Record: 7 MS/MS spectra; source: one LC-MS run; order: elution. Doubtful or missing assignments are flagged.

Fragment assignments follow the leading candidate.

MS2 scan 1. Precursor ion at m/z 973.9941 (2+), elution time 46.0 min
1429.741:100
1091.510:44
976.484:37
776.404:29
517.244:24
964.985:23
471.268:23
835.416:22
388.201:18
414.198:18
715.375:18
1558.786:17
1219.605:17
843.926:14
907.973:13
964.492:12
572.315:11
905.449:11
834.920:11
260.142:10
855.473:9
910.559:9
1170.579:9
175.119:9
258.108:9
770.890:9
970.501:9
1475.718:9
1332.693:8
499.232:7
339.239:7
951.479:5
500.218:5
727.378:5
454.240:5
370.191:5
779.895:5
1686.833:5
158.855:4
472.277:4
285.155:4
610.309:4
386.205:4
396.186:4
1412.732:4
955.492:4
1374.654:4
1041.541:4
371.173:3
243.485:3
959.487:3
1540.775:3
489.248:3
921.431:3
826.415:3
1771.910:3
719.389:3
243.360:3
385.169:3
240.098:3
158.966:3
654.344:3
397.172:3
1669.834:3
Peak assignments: y1 175.119, int QE-H2O 240.098, int QE 258.108, b2 260.142, int PLK 339.239, b3-H2O 370.191, b3-NH3 371.173, int KQE 386.205, b3 388.201, y4-NH3 454.240, y4 471.268, a4 489.248, b4-H2O 499.232, b4-NH3 500.218, b4 517.244, y5 572.315, y11++ 610.309, int PLKDAE 654.344, y13++ 715.375, y6 719.389, b6 727.378, y14-H2O++ 770.890, y7 776.404, y14++ 779.895, y15-H2O++ 834.920, y15-NH3++ 835.416, y15++ 843.926, b7 855.473, y8 905.449, y16++ 907.973, parent-H2O++ 964.492, parent-NH3++ 964.985, b8 970.501, y9 976.484, b9 1041.541, y10 1091.510, b10 1170.579, y11 1219.605, y12 1332.693, y13 1429.741, b13 1475.718, y14-H2O 1540.775, y14 1558.786, y15 1686.833
Matches:
1) MKQEPLKDAEGFTPAQR picked at isotope +1	firm, 99%
Theoretical neutral mass: 1944.9727 Da

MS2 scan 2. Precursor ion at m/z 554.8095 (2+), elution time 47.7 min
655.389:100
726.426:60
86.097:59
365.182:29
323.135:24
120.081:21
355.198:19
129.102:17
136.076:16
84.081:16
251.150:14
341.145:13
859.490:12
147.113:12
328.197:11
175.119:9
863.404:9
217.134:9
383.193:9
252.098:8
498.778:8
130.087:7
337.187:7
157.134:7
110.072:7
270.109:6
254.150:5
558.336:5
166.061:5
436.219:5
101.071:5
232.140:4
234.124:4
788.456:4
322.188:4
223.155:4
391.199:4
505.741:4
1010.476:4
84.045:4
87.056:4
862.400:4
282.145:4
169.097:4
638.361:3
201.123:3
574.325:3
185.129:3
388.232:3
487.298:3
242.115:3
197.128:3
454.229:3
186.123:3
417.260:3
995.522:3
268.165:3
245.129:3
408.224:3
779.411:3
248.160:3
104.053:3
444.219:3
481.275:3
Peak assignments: imm. L/I 86.097, imm. N 87.056, int AP 169.097, y1 175.119, int N[-17.0265]AT-H2O 252.098, a3 254.150, int PAV 268.165, int N[-17.0265]AT 270.109, b3 282.145, y6++ 328.197, int N[-17.0265]ATA 341.145, a4 355.198, b4-H2O 365.182, b4 383.193, y3 388.232, b5-H2O 436.219, b5 454.229, int PAVNV 481.275, y4 487.298, y5 558.336, y6-NH3 638.361, y6 655.389, y7 726.426, y10 995.522
Matches:
1) IN[-17.0265]ATAPAVNVR	fair, 70%

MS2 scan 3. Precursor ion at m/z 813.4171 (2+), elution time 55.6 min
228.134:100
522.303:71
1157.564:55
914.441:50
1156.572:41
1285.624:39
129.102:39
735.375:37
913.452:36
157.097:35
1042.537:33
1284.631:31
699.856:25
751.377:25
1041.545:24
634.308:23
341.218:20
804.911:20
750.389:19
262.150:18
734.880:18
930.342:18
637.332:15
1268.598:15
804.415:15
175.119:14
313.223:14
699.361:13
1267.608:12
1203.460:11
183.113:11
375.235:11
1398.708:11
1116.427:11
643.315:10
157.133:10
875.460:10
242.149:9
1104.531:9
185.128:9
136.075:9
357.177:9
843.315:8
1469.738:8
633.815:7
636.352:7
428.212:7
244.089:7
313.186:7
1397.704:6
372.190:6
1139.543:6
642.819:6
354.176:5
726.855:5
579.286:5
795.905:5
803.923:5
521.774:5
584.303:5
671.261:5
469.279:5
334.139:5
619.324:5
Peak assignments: a2 129.102, imm. Y 136.075, b2 157.097, int AL-CO 157.133, y1 175.119, int AL 185.128, b3 228.134, int LQ 242.149, y2 262.150, int ALQ 313.186, a4 313.223, b4 341.218, int LQD 357.177, int QDK 372.190, y3 375.235, int ALQD 428.212, b5 469.279, y8++ 521.774, y4 522.303, y9++ 579.286, b6 584.303, y5-H2O 619.324, y10-H2O++ 634.308, y5 637.332, y10++ 643.315, y11++ 699.856, y12-NH3++ 726.855, y12++ 735.375, y6 751.377, parent-H2O++ 804.415, parent-NH3++ 804.911, b8 875.460, y7 914.441, y8 1042.537, b10 1104.531, y9-H2O 1139.543, y9 1157.564, y10-H2O 1267.608, y10-NH3 1268.598, y10 1285.624, y11 1398.708, y12 1469.738
Matches:
1) GVALQDKYNN[+0.9840]FISR	good, 95%
2) GVALQDKYN[+0.9840]NFISR	speculative, 5%
The doubt is over which residue is modified.
Theoretical neutral mass: 1624.8209 Da

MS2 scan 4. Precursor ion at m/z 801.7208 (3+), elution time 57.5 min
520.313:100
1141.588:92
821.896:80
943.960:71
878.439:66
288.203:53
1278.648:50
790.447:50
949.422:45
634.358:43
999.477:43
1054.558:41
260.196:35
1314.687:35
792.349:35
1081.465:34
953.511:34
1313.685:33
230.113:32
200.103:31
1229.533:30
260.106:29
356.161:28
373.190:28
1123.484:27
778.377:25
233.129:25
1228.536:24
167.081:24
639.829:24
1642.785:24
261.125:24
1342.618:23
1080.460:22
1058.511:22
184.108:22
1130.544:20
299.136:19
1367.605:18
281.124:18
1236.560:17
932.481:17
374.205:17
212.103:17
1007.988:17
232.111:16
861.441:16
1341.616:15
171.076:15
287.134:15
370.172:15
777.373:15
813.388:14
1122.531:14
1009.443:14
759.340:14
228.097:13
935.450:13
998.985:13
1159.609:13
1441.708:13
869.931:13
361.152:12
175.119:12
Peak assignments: int NP-CO 184.108, b3 200.103, int NP 212.103, int TQ 230.113, int QM-CO 232.111, int PY-CO 233.129, int QM 260.106, y2 260.196, int PY 261.125, b4 287.134, int TQM 361.152, b5-H2O 370.172, int QMI 373.190, int PYI 374.205, y4 520.313, y5 634.358, y11++ 639.829, y13++ 778.377, y7 790.447, y14-NH3++ 813.388, y14++ 821.896, y15-NH3++ 869.931, y15++ 878.439, y16-NH3++ 935.450, y16++ 943.960, y8 953.511, y17-H2O++ 998.985, y17-NH3++ 999.477, y17++ 1007.988, y9 1054.558, y18++ 1058.511, y20++ 1130.544, y10 1141.588, y11 1278.648, y12 1441.708, y14 1642.785
Matches:
1) AAGSTQMISNYHSTYGVNPYIK picked at isotope +1	firm, 99%
Theoretical neutral mass: 2401.1372 Da

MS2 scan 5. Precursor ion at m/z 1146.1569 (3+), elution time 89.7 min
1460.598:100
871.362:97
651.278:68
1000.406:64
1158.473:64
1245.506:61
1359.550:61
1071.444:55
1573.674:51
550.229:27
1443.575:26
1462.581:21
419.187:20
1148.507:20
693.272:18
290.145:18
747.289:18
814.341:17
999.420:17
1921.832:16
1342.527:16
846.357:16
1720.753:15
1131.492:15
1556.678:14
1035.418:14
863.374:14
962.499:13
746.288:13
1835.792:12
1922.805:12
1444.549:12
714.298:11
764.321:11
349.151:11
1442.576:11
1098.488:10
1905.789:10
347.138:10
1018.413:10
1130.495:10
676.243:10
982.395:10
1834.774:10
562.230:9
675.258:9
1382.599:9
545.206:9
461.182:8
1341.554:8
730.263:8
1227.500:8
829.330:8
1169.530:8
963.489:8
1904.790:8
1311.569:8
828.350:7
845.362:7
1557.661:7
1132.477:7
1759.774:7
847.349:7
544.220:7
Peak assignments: y2 290.145, b3 347.138, y3 419.187, int MNTN 461.182, b5-H2O 544.220, b5-NH3 545.206, y4 550.229, b5 562.230, y5 651.278, b6-H2O 675.258, b6-NH3 676.243, b6 693.272, b7-H2O 746.288, b7-NH3 747.289, y6 814.341, b8-H2O 845.362, b8-NH3 846.357, b8 863.374, y7 871.362, y8-H2O 982.395, y8 1000.406, b10 1035.418, y9 1071.444, b11-H2O 1130.495, b11-NH3 1131.492, b11 1148.507, y10 1158.473, y11-H2O 1227.500, y11 1245.506, b12 1311.569, y12-H2O 1341.554, y12-NH3 1342.527, y12 1359.550, b13 1382.599, y13-H2O 1442.576, y13-NH3 1443.575, y13 1460.598, y14 1573.674, y15 1720.753, y16 1835.792, y17-H2O 1904.790, y17-NH3 1905.789, y17 1922.805
Matches:
1) TMNTNMAVDGIYAMSN[+0.9840]FLTNSSAEGYTMEDR picked at isotope +1	tentative, 50%
2) TMNTNMAVDGIYAMSNFLTNSSAEGYTMEDR picked at isotope +2	tentative, 40%
Deamidation and a 13C precursor both add about 1 Da.

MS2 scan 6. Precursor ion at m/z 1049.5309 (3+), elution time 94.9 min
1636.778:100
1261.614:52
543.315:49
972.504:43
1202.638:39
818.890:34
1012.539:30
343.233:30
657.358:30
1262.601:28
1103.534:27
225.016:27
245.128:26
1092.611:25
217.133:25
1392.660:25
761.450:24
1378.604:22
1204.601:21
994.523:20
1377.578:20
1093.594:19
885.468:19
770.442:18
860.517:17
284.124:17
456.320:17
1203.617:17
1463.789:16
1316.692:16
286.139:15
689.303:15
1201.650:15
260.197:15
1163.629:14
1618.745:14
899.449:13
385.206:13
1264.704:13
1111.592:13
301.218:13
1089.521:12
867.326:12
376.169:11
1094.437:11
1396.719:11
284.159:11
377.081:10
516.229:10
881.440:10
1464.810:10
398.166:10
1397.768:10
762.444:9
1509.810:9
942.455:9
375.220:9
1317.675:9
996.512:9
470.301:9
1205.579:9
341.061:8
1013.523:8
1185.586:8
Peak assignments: int PF-CO 217.133, int PF 245.128, y2 260.197, int PAD 284.124, b3-H2O 284.159, int LDG 286.139, y3 375.220, int PFM 376.169, int VLDG 385.206, int NPAD 398.166, y5 543.315, y6 657.358, b7 689.303, y7 770.442, y15++ 818.890, b9-H2O 881.440, y8 885.468, b9 899.449, y9 972.504, b10-H2O 994.523, b10 1012.539, b11-H2O 1093.594, y10 1103.534, b11 1111.592, y11 1204.601, y12 1261.614, y13 1392.660, b14 1396.719, b15 1509.810, y15-H2O 1618.745, y15 1636.778
Matches:
1) SLTASNDPLIVLDGIPFMGTMSDINPADIK picked at isotope +1	firm, 99%
Theoretical neutral mass: 3144.5723 Da

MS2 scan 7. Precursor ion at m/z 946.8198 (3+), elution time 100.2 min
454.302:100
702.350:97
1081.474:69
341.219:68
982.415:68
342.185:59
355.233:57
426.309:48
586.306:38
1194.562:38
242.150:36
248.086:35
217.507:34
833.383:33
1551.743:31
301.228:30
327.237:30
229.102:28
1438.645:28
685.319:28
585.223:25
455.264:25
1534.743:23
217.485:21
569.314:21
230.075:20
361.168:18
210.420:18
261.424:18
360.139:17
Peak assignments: y2-H2O 230.075, b3 242.150, y2 248.086, a4 327.237, int LLN 341.219, int IMP 342.185, b4 355.233, int MPM 360.139, y3 361.168, a5 426.309, b5 454.302, int LIMP 455.264, int PMLLN 569.314, y6-NH3 685.319, y6 702.350, y7 833.383
Matches:
1) AGIIVPATQPENEDVLMLIMPMLLND picked at isotope +1	fair, 80%
2) AGIIVPATQPEN[+0.9840]EDVLMLIMPMLLND	speculative, 5%
Deamidation and a 13C precursor both add about 1 Da.

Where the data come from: Source organism: Segatella baroniae B14. The digesting enzyme was trypsin. Mass spectrometer: Q Exactive HF. Fragmentation method: HCD.